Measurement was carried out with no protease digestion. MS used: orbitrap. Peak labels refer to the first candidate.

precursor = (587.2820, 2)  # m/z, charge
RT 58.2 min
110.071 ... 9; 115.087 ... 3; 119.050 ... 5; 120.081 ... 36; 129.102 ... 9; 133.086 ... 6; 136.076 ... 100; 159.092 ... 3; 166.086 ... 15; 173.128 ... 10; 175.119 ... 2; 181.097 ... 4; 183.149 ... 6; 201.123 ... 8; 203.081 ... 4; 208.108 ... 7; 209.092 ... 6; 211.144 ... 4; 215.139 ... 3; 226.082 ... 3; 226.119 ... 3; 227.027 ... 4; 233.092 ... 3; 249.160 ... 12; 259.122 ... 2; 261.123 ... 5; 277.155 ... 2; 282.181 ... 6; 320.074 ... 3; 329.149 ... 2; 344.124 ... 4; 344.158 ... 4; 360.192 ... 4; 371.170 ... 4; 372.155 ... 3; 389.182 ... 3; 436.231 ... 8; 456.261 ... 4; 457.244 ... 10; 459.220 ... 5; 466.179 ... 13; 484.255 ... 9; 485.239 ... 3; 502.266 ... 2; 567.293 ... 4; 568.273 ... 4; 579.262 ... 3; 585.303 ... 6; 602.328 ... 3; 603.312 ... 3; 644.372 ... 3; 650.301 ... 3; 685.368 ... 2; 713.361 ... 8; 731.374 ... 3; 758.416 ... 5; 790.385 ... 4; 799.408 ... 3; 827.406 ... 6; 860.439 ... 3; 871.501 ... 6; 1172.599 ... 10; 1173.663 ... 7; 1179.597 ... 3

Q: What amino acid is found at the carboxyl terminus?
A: Residue: phenylalanine (F).

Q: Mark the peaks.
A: 166.086 (y1 +F) | 329.149 (y2 +Y) | 226.119 (b2 +QP) | 389.182 (b3 +Y) | 502.266 (b4 +I) | 603.312 (b5 +T) | 731.374 (b6 +Q) | 208.108 (b2-H2O) | 209.092 (b2-NH3) | 371.170 (b3-H2O) | 372.155 (b3-NH3) | 484.255 (b4-H2O) | 485.239 (b4-NH3) | 585.303 (b5-H2O) | 713.361 (b6-H2O) | 827.406 (b7-H2O) | 215.139 (int(IT)) | 249.160 (int(YI-CO)) | 261.123 (int(PY)) | 277.155 (int(YI)) | 344.158 (int(TQN)) | 120.081 (immonium F) | 136.076 (immonium Y)

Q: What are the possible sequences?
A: QPYITQNYF
Estimated probability: 0.99

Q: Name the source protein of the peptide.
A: Complement decay-accelerating factor (CD55, P08174), residues 111 to 119.

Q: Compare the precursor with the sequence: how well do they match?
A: m/z (calc) = 587.2824; error = -0.7 ppm.

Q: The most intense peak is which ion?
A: m/z 136.076 is immonium Y: the immonium ion of tyrosine.

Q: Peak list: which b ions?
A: b2, b3, b4, b5 and b6.